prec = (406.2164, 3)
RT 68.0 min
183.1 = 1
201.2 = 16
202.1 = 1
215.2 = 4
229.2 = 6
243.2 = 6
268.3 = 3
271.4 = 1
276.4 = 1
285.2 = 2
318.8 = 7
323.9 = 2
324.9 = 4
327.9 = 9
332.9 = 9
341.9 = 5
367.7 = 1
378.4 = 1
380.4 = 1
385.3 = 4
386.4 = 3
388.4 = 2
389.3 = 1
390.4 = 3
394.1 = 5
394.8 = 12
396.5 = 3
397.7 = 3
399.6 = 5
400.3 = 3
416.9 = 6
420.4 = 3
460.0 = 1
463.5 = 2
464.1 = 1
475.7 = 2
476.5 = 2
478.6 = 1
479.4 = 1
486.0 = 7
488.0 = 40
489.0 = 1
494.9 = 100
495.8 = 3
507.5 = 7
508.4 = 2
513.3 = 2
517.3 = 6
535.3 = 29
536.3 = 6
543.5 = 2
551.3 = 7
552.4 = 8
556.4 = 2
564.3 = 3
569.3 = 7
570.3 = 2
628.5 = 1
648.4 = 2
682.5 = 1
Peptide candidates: {"DLRPSLDC(+57.02)IK": 0.99}
PTMs: carbamidomethylation on C8 | Elemental formula: C51H89N15O17S | Calculated mass: 1215.6282 Da | Share of listed intensity explained: 53% | Bonds covered: 5 of 9 | Neutral mass: 1215.627 Da | Order taken from the database: D1-L2, P4-S5, C8-K10
Annotation: 201.2 is a2 | 229.2 is b2 | 332.9 is b6-H2O++ | 341.9 is b6++ | 385.3 is b3 | 416.9 is y7++ | 420.4 is y3 | 494.9 is y8++ | 517.3 is y4-H2O | 535.3 is y4 | 536.3 is y4 13C | 569.3 is b5 | 570.3 is b5 13C | 648.4 is y5

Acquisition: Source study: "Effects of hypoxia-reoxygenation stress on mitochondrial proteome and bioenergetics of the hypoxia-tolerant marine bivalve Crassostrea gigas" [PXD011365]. The sample under study is from Magallana gigas. Conditions of this sample: material: gill mitochondria; extract: phosphoprotein-enriched mitochondrial proteins. The sample was digested using trypsin. The experiment used CID for fragmentation. Expect fragment mass errors of up to 0.5 m/z.